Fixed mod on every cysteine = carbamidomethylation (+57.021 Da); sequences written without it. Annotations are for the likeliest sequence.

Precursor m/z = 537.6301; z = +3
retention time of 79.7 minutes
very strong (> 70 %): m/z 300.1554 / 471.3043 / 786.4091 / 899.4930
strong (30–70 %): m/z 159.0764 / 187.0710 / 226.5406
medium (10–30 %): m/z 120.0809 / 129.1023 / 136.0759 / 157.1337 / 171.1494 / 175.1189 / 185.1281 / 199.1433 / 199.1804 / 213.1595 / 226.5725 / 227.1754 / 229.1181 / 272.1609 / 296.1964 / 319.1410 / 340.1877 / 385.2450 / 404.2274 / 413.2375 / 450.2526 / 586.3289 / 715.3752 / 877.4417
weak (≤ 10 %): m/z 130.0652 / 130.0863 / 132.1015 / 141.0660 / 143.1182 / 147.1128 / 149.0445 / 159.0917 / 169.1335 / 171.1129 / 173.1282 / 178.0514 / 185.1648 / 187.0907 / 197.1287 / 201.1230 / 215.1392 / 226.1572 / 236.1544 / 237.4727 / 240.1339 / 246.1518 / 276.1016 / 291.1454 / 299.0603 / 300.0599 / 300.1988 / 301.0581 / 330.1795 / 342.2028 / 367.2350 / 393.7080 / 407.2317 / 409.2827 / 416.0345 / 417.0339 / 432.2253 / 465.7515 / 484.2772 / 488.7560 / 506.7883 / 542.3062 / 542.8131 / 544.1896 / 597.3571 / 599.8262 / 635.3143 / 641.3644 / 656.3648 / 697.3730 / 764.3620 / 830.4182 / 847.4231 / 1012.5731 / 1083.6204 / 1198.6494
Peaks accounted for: y1 (175.1189); y2 (246.1518); y4 (471.3043); y4^2 (236.1544); y5 (586.3289); y6 (715.3752); y7 (786.4091); y7^2 (393.7080); y8 (899.4930); y8^2 (450.2526); y9 (1012.5731); y9^2 (506.7883); y10 (1083.6204); y10^2 (542.3062); y11 (1198.6494); y11^2 (599.8262); y12^2 (656.3648); b2 (187.0710); b3 (300.1554); b4 (413.2375); y6-H2O (697.3730); a2 (159.0764); a3 (272.1609); a4 (385.2450); internal-AI-CO (157.1337); internal-AI (185.1281); internal-IL-CO (199.1804); internal-LD-CO (201.1230); internal-IL (227.1754); internal-LD (229.1181); internal-ILD (342.2028); y10^2+i (542.8131)
Interpretation: DAILDAIIAEDPKAR [0.99]
Modifications: none; Chemical formula: C70H119N19O24; Error: +0.6 ppm; Cleavages seen: 12 of 14; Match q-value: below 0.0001; Neutral mass: 1609.868 Da; Order not fixed by the main ion series: D1-A2, P12-K13

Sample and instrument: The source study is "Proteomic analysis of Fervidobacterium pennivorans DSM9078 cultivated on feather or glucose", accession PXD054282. The sample was obtained from Fervidobacterium pennivorans DSM 9078. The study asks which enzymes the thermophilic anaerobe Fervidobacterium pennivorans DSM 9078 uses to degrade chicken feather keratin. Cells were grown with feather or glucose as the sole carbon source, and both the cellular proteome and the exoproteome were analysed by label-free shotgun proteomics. Conditions of this sample: strain: DSM 9078; genome: CP003260. Proteins were subjected to digestion with trypsin. Data were collected on Orbitrap Exploris 480.